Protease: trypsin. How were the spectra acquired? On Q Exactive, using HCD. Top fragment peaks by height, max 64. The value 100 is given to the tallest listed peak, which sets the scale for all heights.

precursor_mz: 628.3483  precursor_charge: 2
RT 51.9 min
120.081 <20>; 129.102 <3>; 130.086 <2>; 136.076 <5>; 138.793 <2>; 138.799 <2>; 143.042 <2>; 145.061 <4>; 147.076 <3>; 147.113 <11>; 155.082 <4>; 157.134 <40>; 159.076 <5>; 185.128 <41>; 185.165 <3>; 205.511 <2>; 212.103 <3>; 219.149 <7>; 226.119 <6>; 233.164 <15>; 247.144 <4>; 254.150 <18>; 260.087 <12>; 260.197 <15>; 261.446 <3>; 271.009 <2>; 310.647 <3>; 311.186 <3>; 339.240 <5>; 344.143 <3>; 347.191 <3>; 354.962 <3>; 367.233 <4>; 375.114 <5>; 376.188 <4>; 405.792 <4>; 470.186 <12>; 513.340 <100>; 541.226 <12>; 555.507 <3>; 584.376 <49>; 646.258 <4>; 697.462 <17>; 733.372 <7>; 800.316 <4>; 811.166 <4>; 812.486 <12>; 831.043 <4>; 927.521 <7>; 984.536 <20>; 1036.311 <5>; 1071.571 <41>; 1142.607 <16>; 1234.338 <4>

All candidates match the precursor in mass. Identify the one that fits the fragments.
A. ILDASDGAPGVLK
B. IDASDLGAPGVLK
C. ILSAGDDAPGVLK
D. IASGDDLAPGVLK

Candidate D. Looking at matched b and y ions, we get 5 for A, 5 for B, 5 for C and 11 for D.

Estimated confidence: confident, 99%
Peak annotations:
147.113: y1
260.197: y2
513.340: y5
584.376: y6
697.462: y7
812.486: y8
927.521: y9
984.536: y10
1071.571: y11
1142.607: y12
185.128: b2
129.102: y1-H2O
130.086: y1-NH3
254.150: b3-H2O
541.226: b6-H2O
157.134: a2
145.061: int(SG)
155.082: int(PG)
159.076: int(AS)
226.119: int(APG)
260.087: int(SGD)
344.143: int(DDL)
367.233: int(PGVL)
375.114: int(SGDD)